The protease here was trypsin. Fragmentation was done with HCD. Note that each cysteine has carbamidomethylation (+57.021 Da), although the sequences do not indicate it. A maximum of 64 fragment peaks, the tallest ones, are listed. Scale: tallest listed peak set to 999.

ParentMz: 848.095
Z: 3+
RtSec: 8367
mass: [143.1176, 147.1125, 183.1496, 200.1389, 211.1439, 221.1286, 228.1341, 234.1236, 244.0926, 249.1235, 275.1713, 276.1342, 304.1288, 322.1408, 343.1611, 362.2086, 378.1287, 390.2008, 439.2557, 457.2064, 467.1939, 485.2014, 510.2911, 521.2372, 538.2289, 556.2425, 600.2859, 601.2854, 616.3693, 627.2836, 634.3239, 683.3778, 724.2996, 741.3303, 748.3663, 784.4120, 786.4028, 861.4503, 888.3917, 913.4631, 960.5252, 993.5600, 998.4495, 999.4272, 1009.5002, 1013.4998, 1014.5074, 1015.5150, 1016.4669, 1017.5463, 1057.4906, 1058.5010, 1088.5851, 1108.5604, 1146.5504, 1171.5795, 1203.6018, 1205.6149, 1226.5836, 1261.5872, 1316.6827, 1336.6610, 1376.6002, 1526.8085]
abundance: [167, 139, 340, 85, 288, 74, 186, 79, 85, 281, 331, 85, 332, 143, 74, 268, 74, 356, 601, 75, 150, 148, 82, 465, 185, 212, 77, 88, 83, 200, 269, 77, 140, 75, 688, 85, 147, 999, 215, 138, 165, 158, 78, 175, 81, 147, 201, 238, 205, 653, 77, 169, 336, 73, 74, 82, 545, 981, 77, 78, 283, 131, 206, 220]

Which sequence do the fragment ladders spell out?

The uncharged mass of the precursor at m/z 848.095 (3+) is 2541.263 Da.

y ladder, starting at 19.018 for water plus a proton, read from the C-terminus:
y1 147.1125: +128.0947 = K
y? 275.1713: +128.0588 = possibly Q, or A + G
y? 390.2008: +115.0295 = D
y? 521.2372: +131.0364 = M
y? 634.3239: +113.0867 = L/I
y? 748.3663: +114.0424 = N
y? 861.4503: +113.0840 = L/I
y? 960.5252: +99.0749 = V
y? 1017.5463: +57.0211 = G
y? 1088.5851: +71.0388 = A
y? 1203.6018: +115.0167 = D
y? 1316.6827: +113.0809 = L/I
y? 1526.8085: +210.1258 = possibly L/I + P
Whole peptide (MH+) minus the last y ion: 1015.46 = an unassigned stretch

b series (read from the N-terminus; start 1.007, a proton):
b? 322.1408: +321.1335 = an unassigned stretch
b? 485.2014: +163.0606 = Y
b? 556.2425: +71.0411 = A
b? 627.2836: +71.0411 = A
b? 741.3303: +114.0467 = N
b? 888.3917: +147.0614 = F
b? 1016.4669: +128.0752 = Q

These singly charged ions give only part of the sequence: {321.1335}YAANFQ{210.1258}LDAGVLNLMD{128.0588}K. I and L are not distinguished.

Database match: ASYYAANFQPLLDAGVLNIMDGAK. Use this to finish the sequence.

321.1335 = ASY (calculated 321.132)
210.1258 = PL (calculated 210.137)
128.0588 = GA (calculated 128.059)
Calculated mass 2541.257 Da; observed 2541.263 Da.

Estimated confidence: 99%
Interpreted peaks: 147.1125 is y1, 183.1496 is internal PL-28, 200.1389 is y2-18, 211.1439 is internal PL, 228.1341 is internal LN, 244.0926 is internal DAG, 275.1713 is y3, 276.1342 is internal FQ, 304.1288 is b3-18, 322.1408 is b3, 343.1611 is internal DAGV, 390.2008 is y4, 439.2557 is internal PLLD, 457.2064 is a4, 467.1939 is b4-18, 485.2014 is b4, 510.2911 is internal PLLDA, 521.2372 is y5, 538.2289 is b5-18, 556.2425 is b5, 627.2836 is b6, 634.3239 is y6, 724.2996 is b7-17, 741.3303 is b7, 748.3663 is y7, 861.4503 is y8, 888.3917 is b8, 960.5252 is y9, 998.4495 is b9-18, 999.4272 is b9-17, 1016.4669 is b9, 1017.5463 is y10, 1088.5851 is y11, 1203.6018 is y12, 1226.5836 is b11, 1316.6827 is y13, 1526.8085 is y15